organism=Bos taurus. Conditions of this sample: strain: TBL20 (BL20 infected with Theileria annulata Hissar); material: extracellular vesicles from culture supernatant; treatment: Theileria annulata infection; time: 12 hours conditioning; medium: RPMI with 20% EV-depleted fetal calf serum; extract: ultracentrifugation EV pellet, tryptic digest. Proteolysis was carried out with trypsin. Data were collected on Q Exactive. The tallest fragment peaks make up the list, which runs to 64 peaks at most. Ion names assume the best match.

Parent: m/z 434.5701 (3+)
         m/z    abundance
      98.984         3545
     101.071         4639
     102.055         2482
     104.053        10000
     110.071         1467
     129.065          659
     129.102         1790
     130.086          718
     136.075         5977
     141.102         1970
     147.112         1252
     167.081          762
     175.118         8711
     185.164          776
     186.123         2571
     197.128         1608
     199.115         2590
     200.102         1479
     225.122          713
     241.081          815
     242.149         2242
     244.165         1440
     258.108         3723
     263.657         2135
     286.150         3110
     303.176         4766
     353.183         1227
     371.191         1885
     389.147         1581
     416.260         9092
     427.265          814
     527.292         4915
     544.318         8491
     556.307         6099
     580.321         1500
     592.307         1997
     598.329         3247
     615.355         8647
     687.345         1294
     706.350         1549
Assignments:
104.053  Imm-M
416.260  y3
175.118  y1
615.355  y5
544.318  y4
556.307  b4
527.292  y4-NH3
303.176  y2
101.071  Imm-Q
258.108  int QE
598.329  y5-NH3
286.150  y2-NH3
186.123  b1
102.055  Imm-E
242.149  int LQ
141.102  b2-H2O²⁺
371.191  int LQE
389.147  int QEM
200.102  int AQ
687.345  b5
353.183  int LQE-H2O
427.265  b3
Suggested sequence: [+57.0215]-KLQEMAQIQR (85%)
Elemental formula: C54H96N18O17S; Calculated monoisotopic mass: 1300.6922 Da; Precursor error: -2.8 ppm; Intensity explained: 75%; Backbone bonds with an ion: 8 of 9; Source protein: Pregnancy zone protein (LOC506828, F1MJK3); Organism: Bos taurus; Neutral mass: 1300.688 Da; Stretches of unproven order: L2-Q3